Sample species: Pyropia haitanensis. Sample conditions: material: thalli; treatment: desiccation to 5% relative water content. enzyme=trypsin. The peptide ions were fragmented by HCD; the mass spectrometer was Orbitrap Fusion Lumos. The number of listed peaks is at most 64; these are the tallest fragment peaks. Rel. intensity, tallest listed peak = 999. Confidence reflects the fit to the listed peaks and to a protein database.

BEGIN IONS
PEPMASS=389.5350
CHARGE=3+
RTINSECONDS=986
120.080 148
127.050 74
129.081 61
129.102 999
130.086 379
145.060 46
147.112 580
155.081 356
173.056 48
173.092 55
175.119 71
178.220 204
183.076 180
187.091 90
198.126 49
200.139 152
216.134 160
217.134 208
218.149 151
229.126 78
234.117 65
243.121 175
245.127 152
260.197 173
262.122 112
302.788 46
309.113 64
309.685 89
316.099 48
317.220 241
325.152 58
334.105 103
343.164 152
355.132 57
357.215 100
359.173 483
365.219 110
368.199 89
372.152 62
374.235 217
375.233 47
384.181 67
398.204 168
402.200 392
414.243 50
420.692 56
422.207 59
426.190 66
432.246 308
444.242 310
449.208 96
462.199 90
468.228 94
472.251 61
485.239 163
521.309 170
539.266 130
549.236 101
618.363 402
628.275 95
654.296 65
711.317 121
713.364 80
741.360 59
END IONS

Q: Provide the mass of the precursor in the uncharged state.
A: A neutral mass of 1165.583 Da follows from (m/z − 1.00728) × 3.

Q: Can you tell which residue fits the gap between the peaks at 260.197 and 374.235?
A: The gap amounts to 114.038; the matching residue is asparagine (N) at residue mass 114.043.

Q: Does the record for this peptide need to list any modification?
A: Yes, the peptide bears oxidation on M5.

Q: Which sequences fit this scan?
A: SKGEM(+15.99)PFNLK
Posterior probability: 0.99

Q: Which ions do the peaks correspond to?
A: [(147.112, "y1"), (260.197, "y2"), (374.235, "y3"), (521.309, "y4"), (618.363, "y5"), (309.685, "y5^2"), (216.134, "b2"), (402.200, "b4"), (549.236, "b5"), (129.102, "y1-H2O"), (130.086, "y1-NH3"), (357.215, "y3-NH3"), (198.126, "b2-H2O"), (384.181, "b4-H2O"), (485.239, "b5-CH4SO"), (628.275, "b6-H2O"), (368.199, "p-CH4SO^3"), (316.099, "int GEM(+15.99)-H2O"), (334.105, "int GEM(+15.99)"), (359.173, "int PFN"), (462.199, "int KGEM(+15.99)"), (120.080, "F immonium")]

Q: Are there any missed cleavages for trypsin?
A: Cleavage was missed after K2, for a total of 1.

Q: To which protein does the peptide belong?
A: Phycobilisome rod-core linker polypeptide cpcG (cpcG, Q1XDC2, Pyropia yezoensis), residues 171 to 180; it is shared, with other genes numbering 1.

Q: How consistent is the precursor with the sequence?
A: The calculated m/z equals 389.5340; accordingly, the error equals +2.6 ppm.